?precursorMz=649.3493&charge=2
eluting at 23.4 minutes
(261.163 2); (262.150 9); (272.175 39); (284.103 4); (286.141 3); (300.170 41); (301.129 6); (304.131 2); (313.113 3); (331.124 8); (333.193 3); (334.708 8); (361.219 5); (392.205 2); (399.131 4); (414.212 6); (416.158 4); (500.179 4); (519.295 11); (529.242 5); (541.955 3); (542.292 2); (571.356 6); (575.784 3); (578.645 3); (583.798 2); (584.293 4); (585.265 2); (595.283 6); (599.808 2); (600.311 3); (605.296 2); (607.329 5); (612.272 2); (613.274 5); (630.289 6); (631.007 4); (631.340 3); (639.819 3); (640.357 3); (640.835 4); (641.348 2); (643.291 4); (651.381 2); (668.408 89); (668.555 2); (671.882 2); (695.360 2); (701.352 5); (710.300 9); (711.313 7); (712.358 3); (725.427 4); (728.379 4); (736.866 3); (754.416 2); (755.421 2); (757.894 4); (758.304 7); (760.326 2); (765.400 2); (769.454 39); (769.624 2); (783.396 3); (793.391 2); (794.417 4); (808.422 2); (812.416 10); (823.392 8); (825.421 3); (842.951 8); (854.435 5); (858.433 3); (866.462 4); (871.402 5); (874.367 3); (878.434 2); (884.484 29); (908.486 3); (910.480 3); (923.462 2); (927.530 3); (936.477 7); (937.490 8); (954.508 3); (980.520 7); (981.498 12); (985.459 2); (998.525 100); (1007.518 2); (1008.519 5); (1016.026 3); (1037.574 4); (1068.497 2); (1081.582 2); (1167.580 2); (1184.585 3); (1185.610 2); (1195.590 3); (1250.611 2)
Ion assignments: y2 at 262.150 | y3 at 361.219 | y5 at 571.356 | y6 at 668.408 | y6++ at 334.708 | y7 at 769.454 | y8 at 884.484 | y9 at 998.525 | b2 at 300.170 | b3 at 414.212 | b4 at 529.242 | b5 at 630.289 | y6-NH3 at 651.381 | y8-H2O at 866.462 | y9-H2O at 980.520 | y9-NH3 at 981.498 | y10-NH3 at 1167.580 | y10-H2O++ at 583.798 | y10-NH3++ at 584.293 | b5-H2O at 612.272 | a2 at 272.175 | precursor-NH3++ at 640.835 | int. WN at 301.129 | int. NDT-H2O at 313.113 | int. NDT at 331.124 | int. WND at 416.158
Ranking:
1) LWNDTPPLVSR, secure
Precursor mass error: +1.1 ppm; Bonds covered: 7 of 10; Precursor neutral mass: 1296.684 Da

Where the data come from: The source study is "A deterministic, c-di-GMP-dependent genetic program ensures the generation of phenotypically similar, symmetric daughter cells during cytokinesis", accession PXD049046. This sample is of Myxococcus xanthus origin. Sample details: material: cells; treatment: biotin 100 µM and cephalexin 35 µg/ml; time: 4 h; medium: 1% CTT liquid medium; extract: streptavidin enrichment of biotinylated proteins, on-bead tryptic digest. Enzyme used for proteolysis: trypsin. Spectra were acquired by HCD fragmentation; the instrument was Orbitrap Exploris 480.